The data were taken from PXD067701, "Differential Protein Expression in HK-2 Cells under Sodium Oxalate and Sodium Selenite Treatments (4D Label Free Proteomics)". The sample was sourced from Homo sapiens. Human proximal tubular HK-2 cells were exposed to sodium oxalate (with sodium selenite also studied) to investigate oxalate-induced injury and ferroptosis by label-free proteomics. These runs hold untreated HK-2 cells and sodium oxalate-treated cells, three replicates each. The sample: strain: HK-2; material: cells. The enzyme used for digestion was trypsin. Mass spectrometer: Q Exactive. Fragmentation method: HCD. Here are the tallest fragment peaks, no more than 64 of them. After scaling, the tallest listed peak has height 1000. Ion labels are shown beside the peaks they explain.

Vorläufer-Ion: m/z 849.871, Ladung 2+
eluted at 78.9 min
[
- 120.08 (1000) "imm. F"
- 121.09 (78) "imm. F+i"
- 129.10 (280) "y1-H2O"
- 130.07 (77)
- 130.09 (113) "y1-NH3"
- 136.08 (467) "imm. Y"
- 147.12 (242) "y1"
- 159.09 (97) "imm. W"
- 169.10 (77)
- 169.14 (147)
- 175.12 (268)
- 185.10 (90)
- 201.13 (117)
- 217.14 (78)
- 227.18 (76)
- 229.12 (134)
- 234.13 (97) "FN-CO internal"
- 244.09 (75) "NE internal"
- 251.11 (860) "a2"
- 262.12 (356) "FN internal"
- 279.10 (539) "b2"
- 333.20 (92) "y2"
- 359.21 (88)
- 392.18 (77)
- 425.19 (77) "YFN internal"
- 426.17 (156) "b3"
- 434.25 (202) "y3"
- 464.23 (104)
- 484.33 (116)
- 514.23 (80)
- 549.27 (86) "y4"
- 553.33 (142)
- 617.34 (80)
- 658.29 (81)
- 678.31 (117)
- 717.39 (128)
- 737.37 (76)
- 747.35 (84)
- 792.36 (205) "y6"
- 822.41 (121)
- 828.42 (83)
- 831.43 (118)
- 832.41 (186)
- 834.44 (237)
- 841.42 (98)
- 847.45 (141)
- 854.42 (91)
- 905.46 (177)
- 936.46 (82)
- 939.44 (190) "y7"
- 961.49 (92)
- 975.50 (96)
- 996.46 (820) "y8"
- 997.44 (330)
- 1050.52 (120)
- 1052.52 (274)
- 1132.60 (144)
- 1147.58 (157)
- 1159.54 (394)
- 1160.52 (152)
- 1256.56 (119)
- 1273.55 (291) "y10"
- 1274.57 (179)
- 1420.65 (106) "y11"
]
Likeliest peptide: DYFNYGFNEDTWK - 99%
Modifications: none; Elemental formula: C80H99N17O25; Explained intensity: 53%; Cleavages seen: 9 of 12; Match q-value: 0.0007; Source protein: Pre-mRNA 3'-end-processing factor FIP1 (FIP1L1, Q6UN15); Organism: Homo sapiens; Residues the ladder does not order: D1-Y2, N4-Y5, N8-E9